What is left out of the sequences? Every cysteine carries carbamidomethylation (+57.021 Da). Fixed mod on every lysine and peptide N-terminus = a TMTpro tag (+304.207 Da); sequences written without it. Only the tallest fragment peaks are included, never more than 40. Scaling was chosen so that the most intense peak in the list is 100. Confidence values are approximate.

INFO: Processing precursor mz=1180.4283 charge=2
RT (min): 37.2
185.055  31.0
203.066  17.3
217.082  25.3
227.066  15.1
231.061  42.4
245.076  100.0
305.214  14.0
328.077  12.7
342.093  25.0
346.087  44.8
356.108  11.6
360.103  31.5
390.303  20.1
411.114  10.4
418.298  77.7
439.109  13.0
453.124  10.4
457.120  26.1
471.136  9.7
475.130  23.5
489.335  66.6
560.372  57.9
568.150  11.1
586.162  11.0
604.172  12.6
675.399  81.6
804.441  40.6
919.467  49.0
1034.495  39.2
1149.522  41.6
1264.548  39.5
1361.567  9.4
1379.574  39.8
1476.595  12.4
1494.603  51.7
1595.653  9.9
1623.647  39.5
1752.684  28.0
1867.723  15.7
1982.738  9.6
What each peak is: 418.298 -> b1 +L | 489.335 -> b2 +A | 560.372 -> b3 +A | 675.399 -> b4 +D | 804.441 -> b5 +E | 919.467 -> b6 +D | 1034.495 -> b7 +D | 1149.522 -> b8 +D | 1264.548 -> b9 +D | 1379.574 -> b10 +D | 1494.603 -> b11 +D | 1623.647 -> b12 +E | 1752.684 -> b13 +E | 1867.723 -> b14 +D | 1982.738 -> b15 +D | 245.076 -> y2-H2O | 360.103 -> y3-H2O | 475.130 -> y4-H2O | 1361.567 -> b10-H2O | 1476.595 -> b11-H2O | 390.303 -> a1 | 1595.653 -> a12 | 203.066 -> internal-DD-CO | 231.061 -> internal-DD | 346.087 -> internal-DDD | 305.214 -> tag ion
Rank 1: LAADEDDDDDDEEDDDED (prob. 99%)
Elemental formula: C84[13C]7H131N19[15N]2O52
Calculated mass: 2358.8427 Da
Precursor error: -0.3 ppm
Intensity explained: 82%
Bond coverage: 15 of 17
From protein: Nucleophosmin (NPM1, P06748)
Precursor neutral mass: 2358.842 Da
Order not shown by the fragments: D16-D18

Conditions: The biological material was derived from Homo sapiens. Recorded for this sample: run type: fraction series; extract: Fe-NTA phosphopeptide enrichment; fraction: 17. Proteolysis was carried out with trypsin. Acquisition: HCD on Orbitrap Ascend.